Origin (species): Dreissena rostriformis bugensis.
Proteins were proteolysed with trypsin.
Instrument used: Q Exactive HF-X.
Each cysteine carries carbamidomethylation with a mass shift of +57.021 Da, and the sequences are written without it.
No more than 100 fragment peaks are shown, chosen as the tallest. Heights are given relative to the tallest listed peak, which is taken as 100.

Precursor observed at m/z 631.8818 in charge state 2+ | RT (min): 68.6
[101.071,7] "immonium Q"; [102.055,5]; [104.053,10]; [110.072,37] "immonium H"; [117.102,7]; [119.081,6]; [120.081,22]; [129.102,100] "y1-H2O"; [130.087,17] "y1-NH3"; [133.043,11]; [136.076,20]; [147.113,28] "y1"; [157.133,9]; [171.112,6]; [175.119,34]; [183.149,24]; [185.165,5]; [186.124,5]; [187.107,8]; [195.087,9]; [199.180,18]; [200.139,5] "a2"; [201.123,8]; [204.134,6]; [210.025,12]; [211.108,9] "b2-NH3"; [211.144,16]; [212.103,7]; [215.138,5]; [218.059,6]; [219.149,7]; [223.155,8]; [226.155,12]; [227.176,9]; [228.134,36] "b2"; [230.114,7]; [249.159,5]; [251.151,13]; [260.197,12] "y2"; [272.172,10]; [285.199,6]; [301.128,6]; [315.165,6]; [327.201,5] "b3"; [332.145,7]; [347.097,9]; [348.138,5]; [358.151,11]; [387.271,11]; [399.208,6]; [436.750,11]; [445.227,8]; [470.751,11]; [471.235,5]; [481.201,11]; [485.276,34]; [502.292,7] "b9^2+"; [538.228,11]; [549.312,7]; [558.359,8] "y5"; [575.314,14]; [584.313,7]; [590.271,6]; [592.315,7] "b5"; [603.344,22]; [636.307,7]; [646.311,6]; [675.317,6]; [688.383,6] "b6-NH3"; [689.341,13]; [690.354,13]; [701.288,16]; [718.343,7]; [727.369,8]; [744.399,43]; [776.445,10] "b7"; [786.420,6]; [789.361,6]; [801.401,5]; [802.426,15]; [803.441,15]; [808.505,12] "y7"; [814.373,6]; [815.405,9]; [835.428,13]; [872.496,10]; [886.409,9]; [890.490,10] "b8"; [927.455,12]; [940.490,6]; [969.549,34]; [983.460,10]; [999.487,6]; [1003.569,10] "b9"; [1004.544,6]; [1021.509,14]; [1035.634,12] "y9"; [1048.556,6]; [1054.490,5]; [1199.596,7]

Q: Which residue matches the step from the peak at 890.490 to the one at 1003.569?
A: The residue mass of leucine or isoleucine (L/I) is 113.084, which matches the gap of 113.079.

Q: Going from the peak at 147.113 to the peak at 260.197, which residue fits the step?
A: gap=113.084; residue=leucine or isoleucine (L/I); residue mass=113.084

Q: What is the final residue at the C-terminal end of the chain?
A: K, lysine.

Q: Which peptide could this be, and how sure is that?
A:
- VQVQHIANLIK [99%]

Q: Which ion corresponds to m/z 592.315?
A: The peak at m/z 592.315 comes from b5, that is, the first 5 residues (VQVQH), charge 1+.

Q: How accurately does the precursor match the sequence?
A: -1.3 ppm, based on a calculated m/z of 631.8826.

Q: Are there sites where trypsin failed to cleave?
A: None were missed.